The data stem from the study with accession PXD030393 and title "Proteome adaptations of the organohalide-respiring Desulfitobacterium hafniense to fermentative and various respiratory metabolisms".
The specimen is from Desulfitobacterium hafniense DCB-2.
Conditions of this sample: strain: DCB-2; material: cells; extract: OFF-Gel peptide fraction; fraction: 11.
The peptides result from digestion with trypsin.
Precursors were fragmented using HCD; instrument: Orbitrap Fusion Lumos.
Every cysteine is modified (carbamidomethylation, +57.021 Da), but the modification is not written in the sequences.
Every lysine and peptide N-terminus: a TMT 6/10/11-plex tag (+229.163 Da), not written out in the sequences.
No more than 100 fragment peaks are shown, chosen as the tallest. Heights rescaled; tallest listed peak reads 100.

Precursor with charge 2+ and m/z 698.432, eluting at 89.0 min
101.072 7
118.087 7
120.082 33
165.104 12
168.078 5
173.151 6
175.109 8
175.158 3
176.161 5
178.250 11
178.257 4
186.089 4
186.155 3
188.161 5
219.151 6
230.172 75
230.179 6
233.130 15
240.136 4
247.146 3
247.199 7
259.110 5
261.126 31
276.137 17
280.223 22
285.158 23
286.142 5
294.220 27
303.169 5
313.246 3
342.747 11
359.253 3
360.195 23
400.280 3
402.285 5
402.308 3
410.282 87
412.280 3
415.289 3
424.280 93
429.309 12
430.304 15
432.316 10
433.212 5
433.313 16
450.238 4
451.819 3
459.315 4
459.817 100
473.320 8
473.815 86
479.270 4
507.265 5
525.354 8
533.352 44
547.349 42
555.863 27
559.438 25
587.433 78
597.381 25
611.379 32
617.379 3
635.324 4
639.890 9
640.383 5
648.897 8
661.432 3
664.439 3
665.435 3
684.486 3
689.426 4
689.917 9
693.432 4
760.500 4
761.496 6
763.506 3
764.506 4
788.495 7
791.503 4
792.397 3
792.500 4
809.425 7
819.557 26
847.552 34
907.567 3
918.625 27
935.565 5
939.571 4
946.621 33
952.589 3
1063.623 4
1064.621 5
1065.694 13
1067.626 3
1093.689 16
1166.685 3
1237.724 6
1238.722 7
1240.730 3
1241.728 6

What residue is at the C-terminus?
Valine, i.e. V.

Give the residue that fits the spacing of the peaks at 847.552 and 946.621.
That is a gap of 99.069, so it matches valine (V) (residue mass 99.068).

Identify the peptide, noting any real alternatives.
KPYVFQGV (99%)

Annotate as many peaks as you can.
118.087 y(1)+ +V, 175.109 y(2)+ +G, 303.169 y(3)+ +Q, 450.238 y(4)+ +F, 809.425 y(7)+ +PYV, 587.433 b(1)+ +K, 684.486 b(2)+ +P, 847.552 b(3)+ +Y, 946.621 b(4)+ +V, 473.815 b(4)++, 1093.689 b(5)+ +F, 547.349 b(5)++, 611.379 b(6)++ +Q, 639.890 b(7)++ +G, 285.158 y(3)-H2O+, 286.142 y(3)-NH3+, 433.212 y(4)-NH3+, 792.397 y(7)-NH3+, 559.438 a(1)+, 819.557 a(3)+, 918.625 a(4)+, 1065.694 a(5)+, 689.426 precursor-H2O++, 689.917 precursor-NH3++, 360.195 int(PYV), 507.265 int(PYVF), 635.324 int(PYVFQ), 101.072 immonium Q, 120.082 immonium F, 230.172 tag ion

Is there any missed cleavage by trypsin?
No missed cleavages.